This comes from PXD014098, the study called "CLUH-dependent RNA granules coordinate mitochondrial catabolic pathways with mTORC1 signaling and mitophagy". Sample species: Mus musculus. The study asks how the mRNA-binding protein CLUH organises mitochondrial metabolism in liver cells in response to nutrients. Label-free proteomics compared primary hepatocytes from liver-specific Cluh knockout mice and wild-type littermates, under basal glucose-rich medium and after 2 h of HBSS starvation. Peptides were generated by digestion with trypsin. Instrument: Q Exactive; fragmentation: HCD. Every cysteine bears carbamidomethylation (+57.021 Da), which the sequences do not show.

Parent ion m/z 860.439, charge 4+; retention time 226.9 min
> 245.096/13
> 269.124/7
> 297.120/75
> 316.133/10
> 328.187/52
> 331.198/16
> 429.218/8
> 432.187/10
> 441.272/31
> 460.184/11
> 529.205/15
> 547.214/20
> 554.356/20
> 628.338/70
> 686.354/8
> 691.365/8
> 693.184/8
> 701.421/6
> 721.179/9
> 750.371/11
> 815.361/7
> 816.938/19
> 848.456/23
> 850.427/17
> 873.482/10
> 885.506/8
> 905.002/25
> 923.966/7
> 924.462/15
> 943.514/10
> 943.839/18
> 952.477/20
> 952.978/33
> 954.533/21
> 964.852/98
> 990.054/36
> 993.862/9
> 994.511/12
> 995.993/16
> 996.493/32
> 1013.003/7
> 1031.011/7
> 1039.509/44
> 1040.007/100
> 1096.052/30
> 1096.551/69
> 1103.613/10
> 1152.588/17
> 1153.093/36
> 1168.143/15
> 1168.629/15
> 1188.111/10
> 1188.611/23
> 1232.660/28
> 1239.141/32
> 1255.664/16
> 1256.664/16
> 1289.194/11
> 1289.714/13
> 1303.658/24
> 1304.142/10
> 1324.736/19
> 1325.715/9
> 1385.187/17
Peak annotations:
y26(3+) 964.852
b3 297.120
y18(2+) 990.054
y22(2+) 1232.660
y16(2+) 905.002
b24-NH3(2+) 1303.658
y15(2+) 848.456
y17(2+) 954.533
b5 547.214
y24(2+) 1324.736
y3 331.198
y21(2+) 1168.143
b5-H2O 529.205
b4 460.184
y23(2+) 1289.194
int(PM[Oxidation]A) 316.133
y20(2+) 1103.613
a4 432.187
y27(3+) 993.862
int(PM[Oxidation]AI) 429.218
a3 269.124
y6 701.421
Proposed peptide: [Gln->pyro-Glu]-QGQYSPM[Oxidation]AIEEQVAVIYAGVRGYLDKLEPSK (90%)
Modified residues: cyclisation to pyroglutamate on the N-terminus and oxidation on M7
Formula: C154H240N38O49S
Calculated monoisotopic mass: 3437.7177 Da
Explained intensity: 35%
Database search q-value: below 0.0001
Neutral mass: 3437.727 Da
Stretches of unproven order: Q1-Q3, P6-M7, Q12-V13, Y17-D25, K26-E28, P29-K31